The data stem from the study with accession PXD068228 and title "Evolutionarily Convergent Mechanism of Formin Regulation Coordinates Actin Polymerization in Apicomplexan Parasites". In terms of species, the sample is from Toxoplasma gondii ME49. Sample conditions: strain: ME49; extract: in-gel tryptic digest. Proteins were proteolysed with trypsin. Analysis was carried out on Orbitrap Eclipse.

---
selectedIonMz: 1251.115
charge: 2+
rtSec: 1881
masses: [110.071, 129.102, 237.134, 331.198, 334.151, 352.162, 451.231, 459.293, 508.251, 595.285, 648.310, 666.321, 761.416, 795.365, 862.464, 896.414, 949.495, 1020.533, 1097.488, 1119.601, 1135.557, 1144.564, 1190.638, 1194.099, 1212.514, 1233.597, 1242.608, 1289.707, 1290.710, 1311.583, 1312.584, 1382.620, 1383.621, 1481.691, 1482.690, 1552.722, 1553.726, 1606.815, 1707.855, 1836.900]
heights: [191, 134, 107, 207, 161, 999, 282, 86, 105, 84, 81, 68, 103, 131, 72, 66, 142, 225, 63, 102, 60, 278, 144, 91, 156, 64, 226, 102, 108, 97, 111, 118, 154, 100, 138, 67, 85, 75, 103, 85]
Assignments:
331.198	y3
459.293	y4
761.416	y8
862.464	y9
949.495	y10
1020.533	y11
1119.601	y12
1190.638	y13
1289.707	y14
352.162	b3
451.231	b4
508.251	b5
595.285	b6
666.321	b7
795.365	b8
896.414	b9
1097.488	b11
1212.514	b12
1311.583	b13
1382.620	b14
1481.691	b15
1552.722	b16
129.102	y1-H2O
1135.557	y24-NH3^2
334.151	b3-H2O
648.310	b7-H2O
1242.608	parent-NH3^2
237.134	VH internal
110.071	immonium H
1290.710	y14 isotope
1312.584	b13 isotope
1383.621	b14 isotope
1482.690	b15 isotope
1553.726	b16 isotope
Candidate sequences:
#1 DVHVGSAETSNDVAVASTGSGTKPSK (confidence 99%)
Calculated mass: 2500.2041 Da
Backbone bonds with an ion: 17 of 25
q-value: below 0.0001
Protein: Uncharacterized protein (TGME49_315610, A0A125YNL3)
Species: Toxoplasma gondii
Precursor neutral mass: 2500.215 Da
Residues whose order the peaks leave open: D1-H3, S10-N11, G19-T22, P24-K26